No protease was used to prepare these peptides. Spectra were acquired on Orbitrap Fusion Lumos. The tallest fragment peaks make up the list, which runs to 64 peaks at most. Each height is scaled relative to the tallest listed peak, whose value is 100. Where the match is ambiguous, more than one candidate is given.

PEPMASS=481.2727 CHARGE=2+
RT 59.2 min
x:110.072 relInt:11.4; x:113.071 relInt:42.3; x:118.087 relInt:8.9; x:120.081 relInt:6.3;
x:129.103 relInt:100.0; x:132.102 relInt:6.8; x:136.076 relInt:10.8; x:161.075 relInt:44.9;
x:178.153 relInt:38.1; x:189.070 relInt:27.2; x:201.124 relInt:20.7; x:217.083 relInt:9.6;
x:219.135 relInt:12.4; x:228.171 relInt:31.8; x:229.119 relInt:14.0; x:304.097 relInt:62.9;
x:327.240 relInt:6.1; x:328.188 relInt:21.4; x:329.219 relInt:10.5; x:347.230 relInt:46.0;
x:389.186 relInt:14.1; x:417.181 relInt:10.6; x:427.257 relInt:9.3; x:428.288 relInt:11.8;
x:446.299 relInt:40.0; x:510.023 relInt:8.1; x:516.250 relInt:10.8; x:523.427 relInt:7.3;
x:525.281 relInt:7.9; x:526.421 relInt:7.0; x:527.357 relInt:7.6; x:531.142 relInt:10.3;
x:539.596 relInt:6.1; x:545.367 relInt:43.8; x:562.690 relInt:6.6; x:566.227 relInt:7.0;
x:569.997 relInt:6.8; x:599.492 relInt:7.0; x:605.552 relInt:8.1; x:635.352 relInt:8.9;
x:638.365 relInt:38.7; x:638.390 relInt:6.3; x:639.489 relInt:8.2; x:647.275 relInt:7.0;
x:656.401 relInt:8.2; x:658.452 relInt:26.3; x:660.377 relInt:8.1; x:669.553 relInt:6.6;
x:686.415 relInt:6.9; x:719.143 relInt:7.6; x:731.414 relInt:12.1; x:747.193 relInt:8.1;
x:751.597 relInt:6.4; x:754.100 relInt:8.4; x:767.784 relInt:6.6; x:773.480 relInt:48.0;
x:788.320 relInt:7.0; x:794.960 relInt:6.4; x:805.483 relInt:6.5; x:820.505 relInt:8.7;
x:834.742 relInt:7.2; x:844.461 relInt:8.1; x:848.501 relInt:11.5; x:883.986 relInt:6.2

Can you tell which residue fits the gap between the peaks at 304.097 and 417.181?
Subtraction gives 113.084, which matches the residue mass of leucine or isoleucine (L/I) (113.084).

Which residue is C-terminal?
That is valine (V).

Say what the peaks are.
304.097  b3
773.480  y7
347.230  y3
161.075  a2
545.367  y5
446.299  y4
228.171  internal VK
189.070  b2
658.452  y6
328.188  internal DLV
201.124  y2-H2O
389.186  a4
229.119  internal DL
219.135  y2
428.288  y4-H2O
516.250  b5
417.181  b4
329.219  y3-H2O
427.257  internal DLVV
118.087  y1
844.461  b8
527.357  y5-H2O
327.240  internal VVK

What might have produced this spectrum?
GMDLVVKTV, firm, 99%